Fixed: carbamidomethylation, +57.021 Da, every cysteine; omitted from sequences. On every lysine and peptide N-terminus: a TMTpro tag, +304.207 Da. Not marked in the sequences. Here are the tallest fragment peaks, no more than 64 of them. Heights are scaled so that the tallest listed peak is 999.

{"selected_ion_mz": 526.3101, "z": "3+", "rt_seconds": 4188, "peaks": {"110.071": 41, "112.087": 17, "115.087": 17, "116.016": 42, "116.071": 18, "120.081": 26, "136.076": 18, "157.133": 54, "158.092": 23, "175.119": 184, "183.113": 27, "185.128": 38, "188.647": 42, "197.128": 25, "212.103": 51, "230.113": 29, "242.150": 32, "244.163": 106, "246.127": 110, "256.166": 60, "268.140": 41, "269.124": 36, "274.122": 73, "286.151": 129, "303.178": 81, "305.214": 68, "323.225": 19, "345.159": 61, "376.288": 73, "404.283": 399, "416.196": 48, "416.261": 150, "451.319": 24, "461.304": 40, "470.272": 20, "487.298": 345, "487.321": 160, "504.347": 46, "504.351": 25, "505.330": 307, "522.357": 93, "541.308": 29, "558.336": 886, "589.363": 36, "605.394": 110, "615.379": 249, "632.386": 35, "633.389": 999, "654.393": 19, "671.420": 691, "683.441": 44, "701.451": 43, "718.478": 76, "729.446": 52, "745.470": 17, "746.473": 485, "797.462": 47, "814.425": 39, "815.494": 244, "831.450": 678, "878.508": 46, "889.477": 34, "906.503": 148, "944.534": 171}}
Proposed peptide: VTQLCLAAIQR - 99%
PTMs: only the fixed ones
Molecular formula: C62[13C]7H122N18[15N]2O19S
Monoisotopic mass: 1575.9091 Da
Explained intensity: 86%
Bonds covered: 10 of 10
Neutral mass: 1575.908 Da
Annotation: 112.087 [imm R-NH3]; 157.133 [int(LA-CO)]; 158.092 [y1-NH3]; 175.119 [y1]; 185.128 [int(LA)]; 212.103 [int(TQ-H2O)]; 230.113 [int(TQ)]; 242.150 [int(QL)]; 246.127 [int(LC-CO)]; 256.166 [int(LAA)]; 274.122 [int(LC)]; 286.151 [y2-NH3]; 303.178 [y2]; 305.214 [intact tag]; 345.159 [int(CLA)]; 376.288 [a1]; 404.283 [b1]; 416.196 [int(CLAA)]; 416.261 [y3]; 470.272 [y4-NH3]; 487.298 [y4]; 487.321 [b2-H2O]; 505.330 [b2]; 541.308 [y5-NH3]; 558.336 [y5]; 605.394 [a3]; 615.379 [b3-H2O]; 633.389 [b3]; 654.393 [y6-NH3]; 671.420 [y6]; 718.478 [a4]; 729.446 [b4-NH3]; 746.473 [b4]; 814.425 [y7-NH3]; 831.450 [y7]; 878.508 [a5]; 889.477 [b5-NH3]; 906.503 [b5]; 944.534 [y8]

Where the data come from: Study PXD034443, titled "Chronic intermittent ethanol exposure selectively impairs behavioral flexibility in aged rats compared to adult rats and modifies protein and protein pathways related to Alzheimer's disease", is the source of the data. Source organism: Rattus norvegicus. Recorded for this sample: material: hippocampus; time: aged (70 weeks old at start); tmt mix: ethanol gavage and water gavage rats; fraction: 14. Protein cleavage by trypsin. What were the spectra measured on? Q Exactive HF.